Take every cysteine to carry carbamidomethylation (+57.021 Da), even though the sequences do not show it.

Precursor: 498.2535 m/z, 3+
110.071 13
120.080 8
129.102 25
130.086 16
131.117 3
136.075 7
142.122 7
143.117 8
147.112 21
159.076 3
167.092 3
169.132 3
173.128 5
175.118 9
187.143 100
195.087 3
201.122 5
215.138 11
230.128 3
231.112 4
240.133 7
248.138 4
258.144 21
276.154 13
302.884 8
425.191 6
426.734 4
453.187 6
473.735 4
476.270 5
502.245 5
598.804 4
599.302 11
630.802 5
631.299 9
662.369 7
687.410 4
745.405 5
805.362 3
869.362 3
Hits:
* TLQFGHM(ox)SVTVEK (99%)
Mods: oxidation on M7
Cleavages seen: 7 of 12
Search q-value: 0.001
Neutral mass: 1491.739 Da
Assignments:
H immonium 110.071
F immonium 120.080
y1-H2O 129.102
y1-NH3 130.086
y1 147.112
int GH-CO 167.092
int VT-CO 173.128
a2 187.143
int GH 195.087
int VT 201.122
b2 215.138
y4-NH3++ 230.128
y2-H2O 258.144
y2 276.154
y8++ 473.735
y4 476.270
y9++ 502.245
y11-H2O++ 630.802
y11-NH3++ 631.299
y6 662.369
y7-CH4SO 745.405

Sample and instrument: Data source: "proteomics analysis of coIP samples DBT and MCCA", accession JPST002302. Sample from Mus musculus. Conditions of this sample: genotype: wild type; treatment: anti-DBT antibody pull-down. Peptides were generated by digestion with trypsin. Note that the data were acquired on Q Exactive with HCD fragmentation.